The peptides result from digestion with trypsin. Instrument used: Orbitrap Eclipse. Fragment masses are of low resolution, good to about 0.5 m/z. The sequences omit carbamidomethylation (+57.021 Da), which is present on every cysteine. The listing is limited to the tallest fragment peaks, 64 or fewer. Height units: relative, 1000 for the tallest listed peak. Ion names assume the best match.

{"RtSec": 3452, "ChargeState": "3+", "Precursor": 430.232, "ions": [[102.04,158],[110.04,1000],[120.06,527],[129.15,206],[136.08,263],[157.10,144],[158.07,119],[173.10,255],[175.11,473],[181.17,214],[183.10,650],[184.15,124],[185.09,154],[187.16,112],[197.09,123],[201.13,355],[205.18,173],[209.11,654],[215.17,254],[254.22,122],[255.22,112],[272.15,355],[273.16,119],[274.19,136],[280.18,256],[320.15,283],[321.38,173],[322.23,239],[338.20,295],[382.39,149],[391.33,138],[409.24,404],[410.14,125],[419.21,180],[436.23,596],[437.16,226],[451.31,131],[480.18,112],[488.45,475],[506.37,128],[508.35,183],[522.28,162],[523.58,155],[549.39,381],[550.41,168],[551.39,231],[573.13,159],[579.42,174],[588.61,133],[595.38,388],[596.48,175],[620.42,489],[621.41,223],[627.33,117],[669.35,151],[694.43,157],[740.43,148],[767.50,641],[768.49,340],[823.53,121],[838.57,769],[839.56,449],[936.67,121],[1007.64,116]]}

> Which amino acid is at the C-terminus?
It is arginine (R).

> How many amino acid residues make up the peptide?
It has 11 residues.

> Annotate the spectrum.
175.11,y1
322.23,y2
436.23,y3
549.39,y4
620.42,y5
767.50,y6
838.57,y7
488.45,y8^2+
588.61,y10^2+
451.31,b4
522.28,b5
669.35,b6
740.43,b7
215.17,a2
110.04,imm. H
120.06,imm. F
437.16,y3 iso1
550.41,y4 iso1
621.41,y5 iso1
768.49,y6 iso1
839.56,y7 iso1

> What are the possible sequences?
LEAHAFALNFR (99%)

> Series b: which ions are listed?
b4, b5, b6 and b7.

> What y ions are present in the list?
y1, y2, y3, y4, y5, y6, y7, y8 and y10.

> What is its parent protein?
Formin FRM1 (FRM1, S8F5G6), residues 4750 to 4760.

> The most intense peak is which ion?
The annotation at m/z 110.04 is imm. H, which stands for the immonium ion of histidine.